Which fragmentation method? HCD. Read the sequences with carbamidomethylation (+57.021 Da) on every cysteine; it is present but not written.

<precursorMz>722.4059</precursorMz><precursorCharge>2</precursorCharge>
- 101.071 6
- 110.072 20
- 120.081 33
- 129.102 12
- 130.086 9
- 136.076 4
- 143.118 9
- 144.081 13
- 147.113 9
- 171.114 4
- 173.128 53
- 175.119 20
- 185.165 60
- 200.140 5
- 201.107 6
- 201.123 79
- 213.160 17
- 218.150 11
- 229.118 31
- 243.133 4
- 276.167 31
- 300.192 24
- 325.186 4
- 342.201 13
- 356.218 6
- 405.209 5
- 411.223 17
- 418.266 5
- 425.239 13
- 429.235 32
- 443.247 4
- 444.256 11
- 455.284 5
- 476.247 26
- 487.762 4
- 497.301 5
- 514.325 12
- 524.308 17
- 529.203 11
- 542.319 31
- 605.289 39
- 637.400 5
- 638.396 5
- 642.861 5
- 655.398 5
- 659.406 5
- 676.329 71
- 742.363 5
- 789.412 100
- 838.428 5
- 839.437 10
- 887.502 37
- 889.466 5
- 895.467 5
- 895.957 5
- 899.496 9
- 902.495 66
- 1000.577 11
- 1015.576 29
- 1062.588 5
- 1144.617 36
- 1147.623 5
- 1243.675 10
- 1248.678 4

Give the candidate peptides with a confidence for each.
- SLVELILAEAETR [confident]

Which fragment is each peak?
173.128: a2
175.119: y1
185.165: internal LV-CO
201.123: b2
213.160: internal LV
229.118: internal VE
243.133: internal EL
276.167: y2
300.192: b3
342.201: internal LVE
356.218: internal ELI
405.209: y3
411.223: b4-H2O
429.235: b4
455.284: internal LVEL
476.247: y4
514.325: a5
524.308: b5-H2O
542.319: b5
605.289: y5
655.398: b6
676.329: y6
789.412: y7
902.495: y8
1015.576: y9
1144.617: y10

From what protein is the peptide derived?
Integrator complex subunit 1 (INTS1, Q8N201), residues 1734 to 1746.

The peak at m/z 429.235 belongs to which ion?
The peak at m/z 429.235 comes from b4, that is, the first 4 residues (SLVE), charge 1+.

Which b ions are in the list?
b2, b3, b4, b5 and b6.